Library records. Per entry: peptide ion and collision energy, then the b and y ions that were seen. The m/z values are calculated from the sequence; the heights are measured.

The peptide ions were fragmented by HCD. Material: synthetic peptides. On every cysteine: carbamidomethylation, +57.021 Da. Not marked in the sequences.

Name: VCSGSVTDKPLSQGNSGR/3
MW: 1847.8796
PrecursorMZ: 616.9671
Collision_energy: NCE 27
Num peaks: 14
175.119 36 y1
260.106 248 b2
347.138 22 b3
458.236 28 y9(2+)
490.237 42 y5
522.283 52 y10(2+)
630.321 148 y12(2+)
679.855 91 y13(2+)
723.371 94 y14(2+)
751.882 206 y15(2+)
795.398 999 y16(2+)
875.413 213 y17(2+)
915.464 121 y9
1043.559 28 y10

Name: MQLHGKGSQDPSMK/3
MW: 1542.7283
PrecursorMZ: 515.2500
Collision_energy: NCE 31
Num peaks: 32
147.113 175 y1
231.623 10 y4(2+)
260.106 450 b2
278.153 95 y2
348.187 11 b6(2+)
365.185 49 y3
373.190 72 b3
420.213 16 b8(2+)
462.238 999 y4
484.243 14 b9(2+)
489.240 22 y9(2+)
510.249 90 b4
517.750 128 y10(2+)
541.756 389 b10(2+)
567.271 17 b5
577.265 84 y5
586.280 493 y11(2+)
590.282 13 b11(2+)
633.798 132 b12(2+)
642.822 549 y12(2+)
695.366 25 b6
699.319 73 b13(2+)
705.324 27 y6
706.851 158 y13(2+)
792.356 22 y7
839.419 11 b8
849.377 132 y8
967.478 10 b9
977.472 28 y9
1034.494 135 y10
1082.505 13 b10
1171.552 16 y11

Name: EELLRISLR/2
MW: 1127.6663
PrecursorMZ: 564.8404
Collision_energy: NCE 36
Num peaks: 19
175.119 999 y1
259.092 636 b2
288.203 81 y2
322.714 39 y5(2+)
372.177 185 b3
375.235 306 y3
379.256 76 y6(2+)
421.243 6 b7(2+)
435.798 770 y7(2+)
485.261 8 b4
488.319 537 y4
500.319 611 y8(2+)
641.362 151 b5
644.420 24 y5
754.446 37 b6
757.504 20 y6
841.478 180 b7
870.588 7 y7
954.562 223 b8

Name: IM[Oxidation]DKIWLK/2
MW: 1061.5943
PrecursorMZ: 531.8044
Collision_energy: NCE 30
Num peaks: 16
147.113 675 y1
260.197 268 y2
261.127 194 b2
376.154 118 b3
401.745 50 y6(2+)
402.210 46 b6(2+)
446.276 313 y3
458.752 49 b7(2+)
475.262 999 y7(2+)
504.249 144 b4
559.360 196 y4
617.333 185 b5
687.455 186 y5
802.482 871 y6
916.496 175 b7
949.518 312 y7

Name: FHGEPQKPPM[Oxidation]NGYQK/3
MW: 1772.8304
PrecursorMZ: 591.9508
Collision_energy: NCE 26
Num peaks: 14
147.113 75 y1
285.135 999 b2
342.156 67 b3
471.199 289 b4
475.724 510 y8(2+)
583.277 112 b10(2+)
652.327 439 y11(2+)
696.310 133 b6
745.359 876 y13(2+)
813.888 69 y14(2+)
814.370 62 b14(2+)
824.405 164 b7
853.387 81 y7
950.440 325 y8

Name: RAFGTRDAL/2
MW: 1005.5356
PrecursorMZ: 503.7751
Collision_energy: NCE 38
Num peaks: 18
132.102 306 y1
203.139 132 y2
228.146 83 b2
267.145 7 b5(2+)
318.166 9 y3
345.196 270 b6(2+)
375.214 171 b3
390.206 14 y7(2+)
402.709 999 b7(2+)
425.725 38 y8(2+)
432.235 199 b4
438.228 134 b8(2+)
533.283 328 b5
575.315 40 y5
632.336 237 y6
689.384 14 b6
779.405 353 y7
850.442 417 y8

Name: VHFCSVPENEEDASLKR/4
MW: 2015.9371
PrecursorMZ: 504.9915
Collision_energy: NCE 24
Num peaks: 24
175.119 12 y1
237.135 21 b2
252.169 3 y4(2+)
287.687 29 y5(2+)
303.214 3 y2
316.136 27 b5(2+)
365.671 15 b6(2+)
384.203 14 b3
409.722 4 y7(2+)
416.298 4 y3
429.877 553 y11(3+)
474.243 10 y8(2+)
503.330 12 y4
531.265 70 y9(2+)
544.234 34 b4
574.367 16 y5
595.786 36 y10(2+)
631.266 163 b5
644.312 999 y11(2+)
689.394 13 y6
730.334 95 b6
818.437 16 y7
947.479 5 y8
1061.522 19 y9

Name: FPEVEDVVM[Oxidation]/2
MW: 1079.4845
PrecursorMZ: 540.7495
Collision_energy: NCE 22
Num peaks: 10
166.053 999 y1
245.128 11 b2
265.122 223 y2
374.171 13 b3
473.239 36 b4
479.217 15 y4
602.282 25 b5
717.309 45 b6
816.377 292 b7
915.446 507 b8

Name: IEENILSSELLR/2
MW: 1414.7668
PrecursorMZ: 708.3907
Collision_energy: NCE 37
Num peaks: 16
175.119 211 y1
243.134 481 b2
288.203 60 y2
372.177 103 b3
401.287 141 y3
486.219 144 b4
530.330 28 y4
599.304 49 b5
617.362 180 y5
704.394 698 y6
712.388 4 b6
817.478 999 y7
930.562 201 y8
1044.605 212 y9
1173.647 264 y10
1302.690 76 y11

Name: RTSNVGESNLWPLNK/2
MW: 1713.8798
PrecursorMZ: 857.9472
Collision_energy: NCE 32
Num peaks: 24
147.113 64 y1
261.156 436 y2
372.685 27 b7(2+)
374.240 73 y3
416.201 7 b8(2+)
459.231 34 b4
471.293 969 y4
473.223 29 b9(2+)
529.765 102 b10(2+)
558.299 60 b5
615.321 28 b6
622.805 84 b11(2+)
657.372 86 y5
671.331 45 b12(2+)
744.363 121 b7
770.456 8 y6
831.396 49 b8
945.438 261 b9
971.531 16 y8
1058.522 586 b10
1157.595 14 y10
1244.602 999 b11
1454.739 95 b13
1568.782 44 b14